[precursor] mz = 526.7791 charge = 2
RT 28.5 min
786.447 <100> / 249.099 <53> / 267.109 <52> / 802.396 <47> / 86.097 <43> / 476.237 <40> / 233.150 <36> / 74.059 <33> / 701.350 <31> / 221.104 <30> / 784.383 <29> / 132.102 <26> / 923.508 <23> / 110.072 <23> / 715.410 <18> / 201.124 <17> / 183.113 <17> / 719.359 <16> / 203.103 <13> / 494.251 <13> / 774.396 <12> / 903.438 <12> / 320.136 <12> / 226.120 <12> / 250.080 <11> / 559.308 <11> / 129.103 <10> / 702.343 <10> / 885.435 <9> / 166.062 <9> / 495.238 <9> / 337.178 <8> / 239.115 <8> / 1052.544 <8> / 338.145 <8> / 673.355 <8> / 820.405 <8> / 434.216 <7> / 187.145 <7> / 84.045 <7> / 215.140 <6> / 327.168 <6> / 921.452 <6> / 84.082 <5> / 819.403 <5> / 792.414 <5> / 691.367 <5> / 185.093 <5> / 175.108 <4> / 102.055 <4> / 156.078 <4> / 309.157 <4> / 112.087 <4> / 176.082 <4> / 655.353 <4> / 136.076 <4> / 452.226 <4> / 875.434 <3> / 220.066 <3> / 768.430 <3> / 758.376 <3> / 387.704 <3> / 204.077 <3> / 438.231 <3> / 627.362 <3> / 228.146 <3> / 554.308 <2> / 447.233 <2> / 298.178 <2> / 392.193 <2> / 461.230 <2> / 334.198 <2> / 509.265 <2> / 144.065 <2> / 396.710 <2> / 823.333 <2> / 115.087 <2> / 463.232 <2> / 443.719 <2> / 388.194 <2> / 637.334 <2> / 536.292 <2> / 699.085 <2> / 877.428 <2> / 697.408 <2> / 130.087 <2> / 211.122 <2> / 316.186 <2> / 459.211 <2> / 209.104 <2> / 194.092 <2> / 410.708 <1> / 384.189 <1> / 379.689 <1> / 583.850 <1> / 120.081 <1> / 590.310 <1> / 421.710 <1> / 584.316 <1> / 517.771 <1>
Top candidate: EHARPQTTL
Estimated confidence: near certain, 99%
Alternatives: nothing close
Modifications: none
Calculated monoisotopic mass: 1051.5411 Da
Mass error: +2.5 ppm
Backbone bonds with an ion: 7 of 8
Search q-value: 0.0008
Protein's organism: Homo sapiens
Precursor neutral mass: 1051.544 Da
Fragment assignments:
- 132.102: y1 +L
- 233.150: y2 +T
- 334.198: y3 +T
- 559.308: y5 +PQ
- 715.410: y6 +R
- 786.447: y7 +A
- 923.508: y8 +H
- 267.109: b2 +EH
- 338.145: b3 +A
- 494.251: b4 +R
- 719.359: b6 +PQ
- 820.405: b7 +T
- 410.708: b7++
- 921.452: b8 +T
- 461.230: b8++
- 215.140: y2-H2O
- 316.186: y3-H2O
- 768.430: y7-H2O
- 249.099: b2-H2O
- 320.136: b3-H2O
- 476.237: b4-H2O
- 701.350: b6-H2O
- 802.396: b7-H2O
- 903.438: b8-H2O
- 452.226: b8-H2O++
- 102.055: a1
- 239.115: a2
- 691.367: a6
- 792.414: a7
- 517.771: prec-H2O++
- 1052.544: prec
- 175.108: int. TT-CO
- 185.093: int. TT-H2O
- 203.103: int. TT
- 209.104: int. HA
- 226.120: int. PQ
- 228.146: int. AR
- 309.157: int. PQT-H2O
- 327.168: int. PQT
- 74.059: imm T
- 84.045: imm E-H2O
- 86.097: imm L/I
- 110.072: imm H
- 112.087: imm R-NH3

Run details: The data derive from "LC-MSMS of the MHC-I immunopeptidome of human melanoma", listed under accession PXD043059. The material is from Homo sapiens. Sample details: extract: MHC class I immunoprecipitated peptides. Peptides analyzed as is, no protease digest. MS/MS acquired on orbitrap.